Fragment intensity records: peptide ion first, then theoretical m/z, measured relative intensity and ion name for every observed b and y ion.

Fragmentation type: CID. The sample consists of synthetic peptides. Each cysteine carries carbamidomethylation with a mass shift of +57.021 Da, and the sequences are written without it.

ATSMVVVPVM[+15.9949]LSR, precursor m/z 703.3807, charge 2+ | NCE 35
375.235 10 y3
391.165 30 b4
490.233 170 b5
522.270 20 y4
573.822 10 y10(2+)
589.301 280 b6
617.338 40 y11(2+)
688.370 340 b7
718.392 999 y6
817.460 699 y7
916.528 709 y8
1015.597 120 y9
1031.526 10 b10
1144.610 20 b11
1231.642 20 b12

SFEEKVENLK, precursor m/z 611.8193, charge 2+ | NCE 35
235.108 369 b2
260.197 108 y2
364.150 184 b3
365.727 46 y6(2+)
374.240 292 y3
430.248 92 y7(2+)
482.225 15 b8(2+)
493.193 200 b4
494.769 415 y8(2+)
503.282 584 y4
538.767 31 b9(2+)
568.303 415 y9(2+)
602.351 999 y5
621.288 61 b5
720.356 277 b6
730.446 768 y6
849.399 246 b7
859.488 876 y7
963.442 154 b8
988.531 707 y8
1076.526 215 b9

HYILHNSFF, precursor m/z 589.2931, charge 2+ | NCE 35
301.130 130 b2
313.155 999 y2
332.682 78 b5(2+)
389.703 208 b6(2+)
414.214 39 b3
433.219 532 b7(2+)
506.754 960 b8(2+)
514.230 39 y4
527.298 130 b4
651.289 91 y5
664.357 117 b5
764.373 65 y6
778.399 65 b6
865.432 130 b7
877.457 117 y7
1012.500 104 b8
1040.520 91 y8

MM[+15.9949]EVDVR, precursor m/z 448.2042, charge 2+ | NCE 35
175.119 50 y1
244.645 40 y4(2+)
274.187 380 y2
279.083 340 b2
382.684 280 y6(2+)
389.214 180 y3
408.126 140 b3
488.283 230 y4
507.194 80 b4
617.325 999 y5
622.221 220 b5
721.290 30 b6
764.361 180 y6

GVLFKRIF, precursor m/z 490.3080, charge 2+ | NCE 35
157.097 30 b2
166.086 150 y1
270.181 120 b3
273.176 10 b5(2+)
279.170 20 y2
282.187 10 y4(2+)
351.227 60 b6(2+)
355.721 170 y5(2+)
407.769 270 b7(2+)
412.263 999 y6(2+)
417.250 220 b4
435.271 160 y3
461.797 80 y7(2+)
545.345 60 b5
563.366 330 y4
701.446 40 b6
710.435 500 y5
814.530 180 b7
823.519 170 y6

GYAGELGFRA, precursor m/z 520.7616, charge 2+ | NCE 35
221.092 230 b2
292.129 180 b3
346.690 20 y6(2+)
349.151 70 b4
375.201 40 y7(2+)
393.224 160 y3
410.719 340 y8(2+)
450.246 999 y4
476.238 30 b9(2+)
478.193 270 b5
492.251 110 y9(2+)
563.330 679 y5
591.277 579 b6
648.299 90 b7
692.373 160 y6
749.394 519 y7
820.431 390 y8

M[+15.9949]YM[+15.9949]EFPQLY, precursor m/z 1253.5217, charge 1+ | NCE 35
458.141 40 b3
520.277 410 y4
587.184 80 b4
667.345 100 y5
734.252 589 b5
796.388 50 y6
831.305 30 b6
943.423 50 y7
959.364 130 b7
1072.448 999 b8

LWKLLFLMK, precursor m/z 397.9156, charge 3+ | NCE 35
147.113 30 y1
269.657 90 y4(2+)
271.178 10 b4(2+)
278.153 50 y2
300.171 80 b2
326.199 20 y5(2+)
327.721 60 b5(2+)
382.741 30 y6(2+)
391.237 170 y3
428.266 10 b3
446.788 350 y7(2+)
457.797 20 b7(2+)
523.317 20 b8(2+)
538.306 200 y4
539.828 999 y8(2+)
541.350 150 b4
651.390 20 y5
654.434 30 b5
764.474 50 y6
801.502 20 b6

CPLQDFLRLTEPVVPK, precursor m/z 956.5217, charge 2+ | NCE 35
343.234 67 y3
539.355 400 y5
614.260 133 b5
649.895 67 y11(2+)
687.348 200 b11(2+)
735.874 133 b12(2+)
769.445 67 y7
771.438 67 y13(2+)
785.408 400 b13(2+)
827.980 200 y14(2+)
834.943 533 b14(2+)
874.413 67 b7
882.529 67 y8
883.469 67 b15(2+)
1030.514 67 b8
1143.598 133 b9
1244.646 133 b10
1298.783 133 y11
1373.688 866 b11
1569.809 133 b13
1668.878 999 b14

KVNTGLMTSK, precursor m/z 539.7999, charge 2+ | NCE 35
228.171 74 b2
234.145 111 y2
335.193 185 y3
443.261 37 b4
466.233 222 y4
475.752 111 y9(2+)
500.283 111 b5
579.317 74 y5
613.367 74 b6
636.339 259 y6
737.386 222 y7
744.407 148 b7
845.455 111 b8
851.429 999 y8
932.487 185 b9
950.498 814 y9

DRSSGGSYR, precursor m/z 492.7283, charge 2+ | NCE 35
175.119 50 y1
272.135 50 b2
405.672 10 b8(2+)
435.215 999 y8(2+)
539.257 40 y5
560.242 20 b6
626.289 40 y6
647.274 40 b7
713.321 120 y7
810.338 50 b8

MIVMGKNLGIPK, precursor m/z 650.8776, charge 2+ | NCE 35
244.166 539 y2
245.132 250 b2
344.200 180 b3
357.250 30 y3
413.761 30 y8(2+)
414.271 70 y4
475.241 30 b4
479.281 150 y9(2+)
527.355 50 y5
529.298 869 b10(2+)
532.262 20 b5
577.825 10 b11(2+)
585.357 120 y11(2+)
641.398 310 y6
660.357 20 b6
769.493 80 y7
774.400 30 b7
826.515 549 y8
887.484 70 b8
944.506 80 b9
957.555 490 y9
1056.623 370 y10
1057.590 999 b10
1169.708 10 y11